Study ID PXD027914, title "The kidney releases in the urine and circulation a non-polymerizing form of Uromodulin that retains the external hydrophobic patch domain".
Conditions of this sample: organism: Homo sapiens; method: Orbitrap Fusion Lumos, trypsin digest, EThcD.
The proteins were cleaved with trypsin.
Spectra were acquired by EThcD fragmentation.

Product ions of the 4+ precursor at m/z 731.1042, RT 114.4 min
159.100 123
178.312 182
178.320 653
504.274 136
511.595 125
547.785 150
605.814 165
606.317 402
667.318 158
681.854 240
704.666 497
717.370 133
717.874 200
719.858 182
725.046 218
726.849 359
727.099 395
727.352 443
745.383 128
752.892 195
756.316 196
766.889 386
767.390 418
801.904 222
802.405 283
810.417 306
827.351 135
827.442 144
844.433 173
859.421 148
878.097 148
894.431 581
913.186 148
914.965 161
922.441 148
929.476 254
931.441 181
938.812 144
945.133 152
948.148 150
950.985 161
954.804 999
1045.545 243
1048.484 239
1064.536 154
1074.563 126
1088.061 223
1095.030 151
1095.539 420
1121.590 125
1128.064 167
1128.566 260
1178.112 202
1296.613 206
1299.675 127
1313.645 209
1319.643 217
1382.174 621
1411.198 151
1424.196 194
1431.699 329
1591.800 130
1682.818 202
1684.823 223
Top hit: SMAPNPIVFAC(+57.02)SNPDPEISPELAHATR (prob. 0.90)
PTMs: carbamidomethylation on C11; Chemical formula: C126H197N35O41S2; Theoretical neutral mass: 2920.3848 Da; Matched intensity: 27%; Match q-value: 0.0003; Observed mass: 2920.388 Da; Stretches of unproven order: S1-A3, P4-V8, F9-A10, S12-N13, P14-H24, A25-T26
Explained peaks:
* 766.889 = y14(2+)
* 511.595 = y14(3+)
* 704.666 = y19(3+)
* 878.097 = y24(3+)
* 159.100 = z1 +R
* 859.421 = z16(2+)
* 1048.484 = z19(2+) +FAC(+57.02)
* 810.417 = b8
* 827.442 = c8
* 1045.545 = c10 +FA
* 1296.613 = c24(2+)
* 726.849 = precursor-NH3(4+)
* 727.099 = precursor-NH3(4+)+i
* 727.352 = precursor-NH3(4+)+2i
* 767.390 = y14(2+)+i